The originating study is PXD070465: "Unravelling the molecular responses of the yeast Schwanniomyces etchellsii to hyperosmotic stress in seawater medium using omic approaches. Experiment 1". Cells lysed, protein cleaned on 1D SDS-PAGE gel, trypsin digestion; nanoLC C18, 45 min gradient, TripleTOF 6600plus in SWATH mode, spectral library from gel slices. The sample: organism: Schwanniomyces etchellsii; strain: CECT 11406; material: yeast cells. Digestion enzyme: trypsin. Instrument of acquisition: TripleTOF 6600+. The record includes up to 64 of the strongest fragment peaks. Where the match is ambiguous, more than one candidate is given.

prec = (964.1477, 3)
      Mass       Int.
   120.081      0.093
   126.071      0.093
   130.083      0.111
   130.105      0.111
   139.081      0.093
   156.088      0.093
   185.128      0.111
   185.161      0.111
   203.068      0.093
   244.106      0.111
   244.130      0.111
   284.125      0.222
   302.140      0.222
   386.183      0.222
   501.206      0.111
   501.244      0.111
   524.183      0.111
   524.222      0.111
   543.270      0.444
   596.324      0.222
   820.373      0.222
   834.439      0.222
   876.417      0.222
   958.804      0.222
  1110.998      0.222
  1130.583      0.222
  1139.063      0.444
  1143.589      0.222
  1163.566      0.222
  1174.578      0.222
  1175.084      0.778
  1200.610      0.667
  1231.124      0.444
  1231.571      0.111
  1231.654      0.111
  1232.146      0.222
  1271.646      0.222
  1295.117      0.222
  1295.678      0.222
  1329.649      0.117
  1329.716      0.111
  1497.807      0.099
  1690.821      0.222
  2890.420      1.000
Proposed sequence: DSVQLAEAKEQAYKEGFYNATMIVGK - very likely, 90%
Modifications: none | Matched intensity: 47% | Observed mass: 2889.421 Da | Stretches of unproven order: D1-S2, E7-K14, F17-K26
Interpreted peaks: 1143.589 (y10) | 1200.610 (y11) | 1329.649 (y12) | 1139.063 (y20²⁺) | 1174.578 (y21²⁺) | 1231.124 (y22²⁺) | 203.068 (b2) | 302.140 (b3) | 543.270 (b5) | 1690.821 (b15) | 284.125 (b3-H2O) | 1163.566 (b21-H2O²⁺) | 2890.420 (p) | 120.081 (Imm-F)